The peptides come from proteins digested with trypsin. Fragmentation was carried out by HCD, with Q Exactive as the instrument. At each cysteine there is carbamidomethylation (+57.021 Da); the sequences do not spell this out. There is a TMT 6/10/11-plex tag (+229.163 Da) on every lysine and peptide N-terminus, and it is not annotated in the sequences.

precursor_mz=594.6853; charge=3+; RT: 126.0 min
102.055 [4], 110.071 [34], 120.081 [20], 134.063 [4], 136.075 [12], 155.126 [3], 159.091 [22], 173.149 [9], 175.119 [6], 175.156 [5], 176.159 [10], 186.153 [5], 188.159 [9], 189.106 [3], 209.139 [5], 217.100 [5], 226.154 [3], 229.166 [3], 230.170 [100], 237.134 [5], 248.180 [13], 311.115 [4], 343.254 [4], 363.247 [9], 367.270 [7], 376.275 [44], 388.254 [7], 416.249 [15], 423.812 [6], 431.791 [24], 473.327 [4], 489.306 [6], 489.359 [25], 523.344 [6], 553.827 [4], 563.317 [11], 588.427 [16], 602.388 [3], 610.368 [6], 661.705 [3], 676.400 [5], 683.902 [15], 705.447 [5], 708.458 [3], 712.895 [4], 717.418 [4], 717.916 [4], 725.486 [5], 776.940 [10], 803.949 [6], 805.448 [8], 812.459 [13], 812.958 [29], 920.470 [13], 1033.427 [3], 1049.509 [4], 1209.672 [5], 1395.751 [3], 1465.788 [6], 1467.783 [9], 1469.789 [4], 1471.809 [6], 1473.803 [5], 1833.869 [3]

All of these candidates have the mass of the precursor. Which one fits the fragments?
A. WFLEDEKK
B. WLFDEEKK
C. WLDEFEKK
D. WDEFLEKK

Selected: A, WFLEDEKK. Match counts for b and y ions: 13 for A, 9 for B, 7 for C and 7 for D.

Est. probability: 99%
Annotation: [(376.275, "y1"), (367.270, "y2++"), (431.791, "y3++"), (489.306, "y4++"), (553.827, "y5++"), (610.368, "y6++"), (683.902, "y7++"), (416.249, "b1"), (563.317, "b2"), (676.400, "b3"), (805.448, "b4"), (920.470, "b5"), (1049.509, "b6"), (388.254, "a1"), (102.055, "immonium E"), (120.081, "immonium F"), (159.091, "immonium W"), (230.170, "cleaved tag")]